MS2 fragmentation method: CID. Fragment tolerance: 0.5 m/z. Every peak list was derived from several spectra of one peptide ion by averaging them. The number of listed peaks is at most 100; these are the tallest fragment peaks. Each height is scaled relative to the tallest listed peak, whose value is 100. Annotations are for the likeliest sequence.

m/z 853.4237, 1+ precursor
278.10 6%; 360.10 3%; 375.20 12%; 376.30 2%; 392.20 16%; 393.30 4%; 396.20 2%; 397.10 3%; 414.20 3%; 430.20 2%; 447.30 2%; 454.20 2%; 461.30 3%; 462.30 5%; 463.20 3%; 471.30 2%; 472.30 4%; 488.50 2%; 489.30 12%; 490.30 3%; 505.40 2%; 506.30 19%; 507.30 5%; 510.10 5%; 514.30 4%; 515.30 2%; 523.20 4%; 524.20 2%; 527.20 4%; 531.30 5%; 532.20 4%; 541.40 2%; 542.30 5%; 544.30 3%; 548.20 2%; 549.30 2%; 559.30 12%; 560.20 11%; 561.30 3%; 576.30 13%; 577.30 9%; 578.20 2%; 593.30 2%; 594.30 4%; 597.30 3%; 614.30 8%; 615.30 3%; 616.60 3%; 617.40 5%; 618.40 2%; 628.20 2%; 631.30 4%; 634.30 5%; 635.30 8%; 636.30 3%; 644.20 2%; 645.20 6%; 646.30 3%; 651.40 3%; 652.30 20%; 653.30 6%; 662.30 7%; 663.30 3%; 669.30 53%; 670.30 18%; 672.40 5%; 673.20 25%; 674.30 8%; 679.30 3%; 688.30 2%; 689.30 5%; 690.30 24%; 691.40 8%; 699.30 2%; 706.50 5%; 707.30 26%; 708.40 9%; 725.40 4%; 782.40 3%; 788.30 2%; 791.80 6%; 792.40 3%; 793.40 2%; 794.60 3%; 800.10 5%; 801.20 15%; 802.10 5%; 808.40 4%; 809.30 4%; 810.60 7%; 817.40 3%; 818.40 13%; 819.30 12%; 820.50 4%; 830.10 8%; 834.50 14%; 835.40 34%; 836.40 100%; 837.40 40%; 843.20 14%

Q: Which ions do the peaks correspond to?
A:
* 375.20 = y3-NH3
* 376.30 = y3-NH3 isotope
* 392.20 = y3
* 393.30 = y3 isotope
* 506.30 = y4
* 507.30 = y4 isotope
* 576.30 = b5
* 652.30 = y5-NH3
* 653.30 = y5-NH3 isotope
* 669.30 = y5
* 670.30 = y5 isotope
* 707.30 = b6
* 708.40 = b6 isotope
* 835.40 = p-H2O
* 836.40 = p-NH3

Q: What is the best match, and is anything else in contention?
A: AIYNNMK (prob. 99%)